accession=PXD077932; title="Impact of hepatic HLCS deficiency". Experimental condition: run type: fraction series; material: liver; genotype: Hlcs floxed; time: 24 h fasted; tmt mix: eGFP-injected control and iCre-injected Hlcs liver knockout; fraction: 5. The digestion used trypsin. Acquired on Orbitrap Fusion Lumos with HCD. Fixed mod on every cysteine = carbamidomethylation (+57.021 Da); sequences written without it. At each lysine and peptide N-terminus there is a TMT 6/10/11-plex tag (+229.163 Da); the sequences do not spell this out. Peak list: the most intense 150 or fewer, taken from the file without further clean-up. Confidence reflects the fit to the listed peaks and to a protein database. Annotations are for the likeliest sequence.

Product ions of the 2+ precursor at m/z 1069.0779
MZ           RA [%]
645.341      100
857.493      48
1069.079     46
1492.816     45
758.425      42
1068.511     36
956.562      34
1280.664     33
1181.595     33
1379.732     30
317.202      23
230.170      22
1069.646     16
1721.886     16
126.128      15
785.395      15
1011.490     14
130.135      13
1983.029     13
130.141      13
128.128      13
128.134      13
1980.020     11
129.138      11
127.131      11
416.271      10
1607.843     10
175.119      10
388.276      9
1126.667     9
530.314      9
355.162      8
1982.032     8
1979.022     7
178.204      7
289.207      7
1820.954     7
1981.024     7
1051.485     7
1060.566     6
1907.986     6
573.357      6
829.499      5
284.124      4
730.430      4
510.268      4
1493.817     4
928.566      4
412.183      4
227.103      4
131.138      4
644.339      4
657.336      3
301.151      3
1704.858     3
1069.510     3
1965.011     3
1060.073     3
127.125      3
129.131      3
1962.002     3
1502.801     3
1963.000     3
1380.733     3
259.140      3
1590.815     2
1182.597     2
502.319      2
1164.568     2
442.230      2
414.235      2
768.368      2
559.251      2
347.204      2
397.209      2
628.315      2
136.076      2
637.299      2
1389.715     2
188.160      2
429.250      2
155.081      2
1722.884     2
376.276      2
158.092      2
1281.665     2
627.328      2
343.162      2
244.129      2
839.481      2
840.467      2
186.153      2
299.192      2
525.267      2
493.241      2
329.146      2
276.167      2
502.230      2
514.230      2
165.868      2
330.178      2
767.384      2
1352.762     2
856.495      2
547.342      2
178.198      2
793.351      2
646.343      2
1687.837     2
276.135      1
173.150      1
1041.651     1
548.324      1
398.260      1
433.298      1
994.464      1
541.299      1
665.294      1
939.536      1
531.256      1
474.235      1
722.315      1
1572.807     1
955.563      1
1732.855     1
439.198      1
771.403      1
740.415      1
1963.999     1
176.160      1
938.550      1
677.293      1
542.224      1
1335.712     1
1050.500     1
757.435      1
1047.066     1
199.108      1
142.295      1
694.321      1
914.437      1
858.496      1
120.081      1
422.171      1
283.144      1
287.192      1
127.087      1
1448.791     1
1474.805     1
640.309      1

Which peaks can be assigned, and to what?
y1 +R (175.119), y2 +T (276.167), y3 +A (347.204), y4 +Y (510.268), y5 +F (657.336), y6 +Q (785.395), y7 +E (914.437), y8 +P (1011.490), y10 +LG (1181.595), y11 +V (1280.664), y12 +V (1379.732), y13 +I (1492.816), y14 +D (1607.843), y15 +N (1721.886), y16 +V (1820.954), b1 +S (317.202), b2 +V (416.271), b3 +N (530.314), b4 +D (645.341), b5 +I (758.425), b6 +V (857.493), b7 +V (956.562), b9 +LG (1126.667), b11 +PE (1352.762), y1-NH3 (158.092), y2-NH3 (259.140), y3-NH3 (330.178), y4-NH3 (493.241), y5-NH3 (640.309), y6-H2O (767.384), y6-NH3 (768.368), y8-NH3 (994.464), y9-H2O (1050.500), y9-NH3 (1051.485), y10-NH3 (1164.568), y13-H2O (1474.805), y14-NH3 (1590.815), y15-NH3 (1704.858), b2-H2O (398.260), b4-H2O (627.328), b4-NH3 (628.315), b5-H2O (740.415), b6-H2O (839.481), b6-NH3 (840.467), b7-H2O (938.550), b7-NH3 (939.536), a1 (289.207), a2 (388.276), a3 (502.319), a5 (730.430), a6 (829.499), a7 (928.566), prec-H2O^2+ (1060.073), prec-NH3^2+ (1060.566), prec^2+ (1069.079), int. GP-CO (127.087), int. GP (155.081), int. PE-CO (199.108), int. PE (227.103), int. QF (276.135), int. GPE (284.124), int. VND (329.146), int. NDI (343.162), int. PEQ (355.162), int. LGPE (397.209), int. GPEQ (412.183), int. QFY (439.198), int. VNDI (442.230), int. PEQF (502.230), int. PEQFY (665.294), immonium F (120.081), immonium Y (136.076), intact tag (230.170), reporter (126.128), reporter (127.125), reporter (127.131), reporter (128.128), reporter (128.134), reporter (129.131), reporter (129.138), reporter (130.135), reporter (130.141), reporter (131.138), b4 13C (646.343), b6 13C (858.496), y10 13C (1182.597), y11 13C (1281.665), y12 13C (1380.733), y13 13C (1493.817), y15 13C (1722.884)

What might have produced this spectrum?
SVNDIVVLGPEQFYATR [99%]